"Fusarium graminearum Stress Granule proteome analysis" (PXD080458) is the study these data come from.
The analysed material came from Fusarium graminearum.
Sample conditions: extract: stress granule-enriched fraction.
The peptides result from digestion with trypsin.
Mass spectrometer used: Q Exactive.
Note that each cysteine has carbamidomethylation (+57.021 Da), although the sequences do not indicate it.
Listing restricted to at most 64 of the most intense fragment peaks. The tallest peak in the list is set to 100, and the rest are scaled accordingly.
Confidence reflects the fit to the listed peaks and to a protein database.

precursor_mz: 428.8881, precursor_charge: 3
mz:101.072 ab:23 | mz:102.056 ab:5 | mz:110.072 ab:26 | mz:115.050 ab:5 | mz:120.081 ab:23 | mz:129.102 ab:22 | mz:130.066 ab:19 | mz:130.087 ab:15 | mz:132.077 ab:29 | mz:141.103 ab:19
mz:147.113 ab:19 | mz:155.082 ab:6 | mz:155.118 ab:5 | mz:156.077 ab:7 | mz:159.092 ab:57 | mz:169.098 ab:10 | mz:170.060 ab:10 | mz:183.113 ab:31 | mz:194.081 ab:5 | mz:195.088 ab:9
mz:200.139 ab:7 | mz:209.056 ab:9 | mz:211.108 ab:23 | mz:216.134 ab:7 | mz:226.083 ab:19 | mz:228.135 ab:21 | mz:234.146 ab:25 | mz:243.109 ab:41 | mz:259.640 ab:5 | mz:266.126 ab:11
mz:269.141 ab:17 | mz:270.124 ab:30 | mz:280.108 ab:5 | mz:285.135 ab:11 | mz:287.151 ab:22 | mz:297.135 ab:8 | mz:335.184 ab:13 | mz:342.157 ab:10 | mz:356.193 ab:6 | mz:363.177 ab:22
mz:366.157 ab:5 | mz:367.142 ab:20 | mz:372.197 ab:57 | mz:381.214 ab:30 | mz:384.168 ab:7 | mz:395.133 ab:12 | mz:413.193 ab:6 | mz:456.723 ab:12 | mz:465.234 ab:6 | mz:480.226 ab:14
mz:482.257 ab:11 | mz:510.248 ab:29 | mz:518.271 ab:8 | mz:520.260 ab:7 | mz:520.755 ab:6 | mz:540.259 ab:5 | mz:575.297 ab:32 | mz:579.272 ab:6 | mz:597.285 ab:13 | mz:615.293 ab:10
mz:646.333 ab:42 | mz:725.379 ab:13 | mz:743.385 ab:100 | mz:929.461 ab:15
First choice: LNQWPAGHFSK
Reliability: 99%
Alternative assignments: none close
Precursor error: +1.1 ppm; Intensity explained: 69%; Cleavages seen: 9 of 10; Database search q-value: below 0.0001; Order not fixed by the main ion series: L1-N2
Peak assignments: 147.113 = y1 | 234.146 = y2 | 381.214 = y3 | 518.271 = y4 | 259.640 = y4++ | 575.297 = y5 | 646.333 = y6 | 743.385 = y7 | 372.197 = y7++ | 929.461 = y8 | 465.234 = y8++ | 228.135 = b2 | 356.193 = b3 | 129.102 = y1-H2O | 130.087 = y1-NH3 | 216.134 = y2-H2O | 725.379 = y7-H2O | 456.723 = y8-NH3++ | 520.260 = y9-H2O++ | 520.755 = y9-NH3++ | 211.108 = b2-NH3 | 200.139 = a2 | 141.103 = internal PA-CO | 169.098 = internal PA | 195.088 = internal GH | 243.109 = internal NQ | 266.126 = internal AGH | 285.135 = internal HF | 342.157 = internal GHF | 363.177 = internal PAGH | 413.193 = internal AGHF | 510.248 = internal PAGHF | 101.072 = imm Q | 110.072 = imm H | 120.081 = imm F | 159.092 = imm W